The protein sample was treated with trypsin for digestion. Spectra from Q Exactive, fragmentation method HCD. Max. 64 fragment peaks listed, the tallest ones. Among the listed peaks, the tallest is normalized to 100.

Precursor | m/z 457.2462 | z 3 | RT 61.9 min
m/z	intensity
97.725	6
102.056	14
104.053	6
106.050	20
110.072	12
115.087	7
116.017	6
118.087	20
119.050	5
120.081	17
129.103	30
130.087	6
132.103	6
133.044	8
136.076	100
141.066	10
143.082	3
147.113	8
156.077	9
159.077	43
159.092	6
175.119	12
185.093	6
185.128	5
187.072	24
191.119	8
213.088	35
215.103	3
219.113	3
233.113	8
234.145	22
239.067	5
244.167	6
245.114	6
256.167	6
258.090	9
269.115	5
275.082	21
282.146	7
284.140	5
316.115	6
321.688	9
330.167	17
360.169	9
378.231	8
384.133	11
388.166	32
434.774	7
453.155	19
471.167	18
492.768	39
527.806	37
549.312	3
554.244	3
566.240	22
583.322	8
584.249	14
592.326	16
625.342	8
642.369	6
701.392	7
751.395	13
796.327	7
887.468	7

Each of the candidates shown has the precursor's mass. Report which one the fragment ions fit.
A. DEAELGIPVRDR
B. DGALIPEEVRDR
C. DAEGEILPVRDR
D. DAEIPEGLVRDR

Choice C, DAEGEILPVRDR. Looking at matched b and y ions, we get 6 for A, 1 for B, 9 for C and 5 for D.

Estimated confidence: high, 99%
Labelled peaks: 159.077 a2 | 527.806 y9^2 | 187.072 b2 | 592.326 y10^2 | 102.056 E immonium | 175.119 y1 | 321.688 y5^2 | 625.342 y5-17 | 583.322 y10-18^2 | 378.231 y6^2 | 434.774 y7^2 | 316.115 b3 | 642.369 y5